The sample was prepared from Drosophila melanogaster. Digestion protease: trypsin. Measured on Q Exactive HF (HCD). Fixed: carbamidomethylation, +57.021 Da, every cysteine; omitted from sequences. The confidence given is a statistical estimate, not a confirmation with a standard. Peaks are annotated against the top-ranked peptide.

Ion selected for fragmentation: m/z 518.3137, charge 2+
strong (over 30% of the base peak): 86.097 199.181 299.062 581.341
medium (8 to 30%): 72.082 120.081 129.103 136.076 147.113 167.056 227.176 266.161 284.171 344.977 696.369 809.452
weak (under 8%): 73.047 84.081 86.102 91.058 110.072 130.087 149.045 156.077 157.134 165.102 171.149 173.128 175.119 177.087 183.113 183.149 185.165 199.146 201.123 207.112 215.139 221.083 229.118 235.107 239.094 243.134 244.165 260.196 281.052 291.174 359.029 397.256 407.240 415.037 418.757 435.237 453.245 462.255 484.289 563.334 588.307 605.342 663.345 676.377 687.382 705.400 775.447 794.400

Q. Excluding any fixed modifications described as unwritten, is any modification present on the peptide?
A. No reportable modification.

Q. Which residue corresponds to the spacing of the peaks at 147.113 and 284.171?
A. The difference is 137.058, which corresponds to histidine (H), residue mass 137.059.

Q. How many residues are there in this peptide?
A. The peptide is 9 residues long.

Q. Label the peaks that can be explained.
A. 147.113 y1 +K, 284.171 y2 +H, 397.256 y3 +L, 484.289 y4 +S, 581.341 y5 +P, 291.174 y5 2+, 696.369 y6 +D, 809.452 y7 +I, 227.176 b2 +LI, 129.103 y1-H2O, 130.087 y1-NH3, 266.161 y2-H2O, 563.334 y5-H2O, 199.181 a2, 173.128 int SL-CO, 183.113 int SL-H2O, 201.123 int SL, 229.118 int ID, 435.237 int PSLH, 84.081 imm K-NH3, 86.097 imm L/I, 110.072 imm H

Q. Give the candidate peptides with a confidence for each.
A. LIIDPSLHK
Probability correct: 99%